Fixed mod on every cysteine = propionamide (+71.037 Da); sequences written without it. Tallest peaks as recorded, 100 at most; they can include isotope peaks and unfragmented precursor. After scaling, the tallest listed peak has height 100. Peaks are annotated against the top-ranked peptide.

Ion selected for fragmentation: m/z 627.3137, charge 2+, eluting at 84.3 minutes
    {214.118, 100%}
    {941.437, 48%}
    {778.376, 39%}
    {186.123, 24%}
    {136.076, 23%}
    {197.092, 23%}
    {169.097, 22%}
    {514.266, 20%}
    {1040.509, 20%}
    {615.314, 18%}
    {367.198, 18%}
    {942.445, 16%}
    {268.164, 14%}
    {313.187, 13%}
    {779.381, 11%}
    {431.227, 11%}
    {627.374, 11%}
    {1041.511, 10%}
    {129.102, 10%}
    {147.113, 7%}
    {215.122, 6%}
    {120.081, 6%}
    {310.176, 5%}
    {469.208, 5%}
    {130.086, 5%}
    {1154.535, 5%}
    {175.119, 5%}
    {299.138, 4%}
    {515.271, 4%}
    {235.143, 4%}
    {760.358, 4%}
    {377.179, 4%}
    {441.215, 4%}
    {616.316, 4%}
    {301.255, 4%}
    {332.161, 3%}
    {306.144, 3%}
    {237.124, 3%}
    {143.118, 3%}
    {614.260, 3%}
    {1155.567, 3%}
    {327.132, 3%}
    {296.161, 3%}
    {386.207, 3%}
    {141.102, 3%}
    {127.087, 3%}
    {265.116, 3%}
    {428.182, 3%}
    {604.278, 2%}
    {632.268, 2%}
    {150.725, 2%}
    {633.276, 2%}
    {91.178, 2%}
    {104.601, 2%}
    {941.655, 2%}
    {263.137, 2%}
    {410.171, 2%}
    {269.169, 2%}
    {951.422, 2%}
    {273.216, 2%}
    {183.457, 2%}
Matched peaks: {"120.081": "imm F", "129.102": "y1-H2O", "130.086": "y1-NH3", "136.076": "imm Y", "147.113": "y1", "186.123": "a2", "197.092": "b2-NH3", "214.118": "b2", "215.122": "b2 M+1", "235.143": "int(VY-CO)", "237.124": "int(YT-CO)", "263.137": "int(VY)", "265.116": "int(YT)", "296.161": "b3-NH3", "299.138": "int(YY-CO)", "306.144": "int(TFG)", "310.176": "y2", "313.187": "b3", "327.132": "int(YY)", "367.198": "y3", "377.179": "int(NVY)", "410.171": "int(YYT-H2O)", "428.182": "int(YYT)", "469.208": "int(YTFG)", "514.266": "y4", "515.271": "y4 M+1", "615.314": "y5", "616.316": "y5 M+1", "778.376": "y6", "779.381": "y6 M+1", "941.437": "y7", "942.445": "y7 M+1", "1040.509": "y8", "1041.511": "y8 M+1"}
Proposed peptide: VNVYYTFGYK (0.99)
Error: +0.0 ppm
Matched intensity: 79%
Bond coverage: 8 of 9
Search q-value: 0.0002
Observed mass: 1252.613 Da
Stretches of unproven order: V1-N2

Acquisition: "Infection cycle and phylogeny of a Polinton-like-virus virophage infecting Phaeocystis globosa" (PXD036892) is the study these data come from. The peptides result from digestion with trypsin. Fragmentation was carried out by HCD.